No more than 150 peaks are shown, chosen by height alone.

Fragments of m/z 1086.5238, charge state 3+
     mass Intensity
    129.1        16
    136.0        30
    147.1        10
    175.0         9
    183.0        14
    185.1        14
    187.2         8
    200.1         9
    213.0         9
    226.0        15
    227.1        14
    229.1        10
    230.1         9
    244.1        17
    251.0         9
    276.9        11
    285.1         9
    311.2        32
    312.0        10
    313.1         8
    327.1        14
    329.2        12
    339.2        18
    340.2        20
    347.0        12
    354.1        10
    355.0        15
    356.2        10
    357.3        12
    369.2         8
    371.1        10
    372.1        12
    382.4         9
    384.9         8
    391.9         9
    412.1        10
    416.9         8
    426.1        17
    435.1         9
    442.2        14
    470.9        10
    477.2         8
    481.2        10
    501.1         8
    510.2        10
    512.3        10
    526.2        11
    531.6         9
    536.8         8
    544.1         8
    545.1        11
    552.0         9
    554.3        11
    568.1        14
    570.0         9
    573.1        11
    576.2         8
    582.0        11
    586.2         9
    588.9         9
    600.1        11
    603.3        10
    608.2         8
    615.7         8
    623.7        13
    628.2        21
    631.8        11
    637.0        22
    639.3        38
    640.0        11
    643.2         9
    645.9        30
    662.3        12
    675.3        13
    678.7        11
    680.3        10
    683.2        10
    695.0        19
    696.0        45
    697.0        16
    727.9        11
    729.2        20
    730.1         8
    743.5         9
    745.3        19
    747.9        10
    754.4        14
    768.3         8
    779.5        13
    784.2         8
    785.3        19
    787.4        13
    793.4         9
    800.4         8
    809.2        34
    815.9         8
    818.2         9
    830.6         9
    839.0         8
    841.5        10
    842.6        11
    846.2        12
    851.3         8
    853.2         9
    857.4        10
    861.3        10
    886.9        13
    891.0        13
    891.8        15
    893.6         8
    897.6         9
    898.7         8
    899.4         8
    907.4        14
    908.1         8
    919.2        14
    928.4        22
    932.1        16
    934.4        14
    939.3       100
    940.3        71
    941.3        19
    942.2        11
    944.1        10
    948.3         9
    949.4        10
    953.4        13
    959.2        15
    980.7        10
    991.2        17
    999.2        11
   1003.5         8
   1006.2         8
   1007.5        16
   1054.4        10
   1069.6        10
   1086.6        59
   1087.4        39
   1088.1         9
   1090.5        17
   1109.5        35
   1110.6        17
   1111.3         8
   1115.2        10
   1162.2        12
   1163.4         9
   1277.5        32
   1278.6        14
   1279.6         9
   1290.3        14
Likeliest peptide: TKDEEDDDDVQVIDYLSPAGLPIEVEQPK - 99%
Mods: none
Elemental formula: C141H221N33O55
Calculated mass: 3256.5511 Da
Mass error: -0.5 ppm
Intensity explained: 25%
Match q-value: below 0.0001
Measured neutral mass: 3256.550 Da
Residues whose order the peaks leave open: T1-D8, D9-Q11, V12-D14, L16-S17, P18-A19, G20-L21, P22-I23
Matched peaks: 136.0 -> immonium Y, 147.1 -> y1, 213.0 -> b2-17, 226.0 -> y2-18, 244.1 -> y2, 372.1 -> y3, 501.1 -> y4, 600.1 -> y5, 639.3 -> y12(2+), 729.2 -> y6, 730.1 -> y6 isotope, 800.4 -> b14-18(2+), 809.2 -> b14(2+), 891.0 -> b15(2+), 939.3 -> y8, 940.3 -> y8 isotope, 948.3 -> b8, 1109.5 -> y10, 1110.6 -> y10 isotope, 1277.5 -> y12, 1278.6 -> y12 isotope, 1290.3 -> b11

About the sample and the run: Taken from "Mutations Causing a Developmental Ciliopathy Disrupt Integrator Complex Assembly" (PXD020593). The study's record names Drosophila melanogaster and Homo sapiens. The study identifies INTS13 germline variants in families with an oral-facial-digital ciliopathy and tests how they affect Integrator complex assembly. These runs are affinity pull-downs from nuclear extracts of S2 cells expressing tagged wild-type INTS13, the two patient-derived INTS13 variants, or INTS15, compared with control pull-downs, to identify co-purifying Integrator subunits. Peptides were generated by digestion with trypsin. Tandem mass spectra were obtained on Orbitrap Fusion. Fragment masses are of low resolution, good to about 0.5 m/z.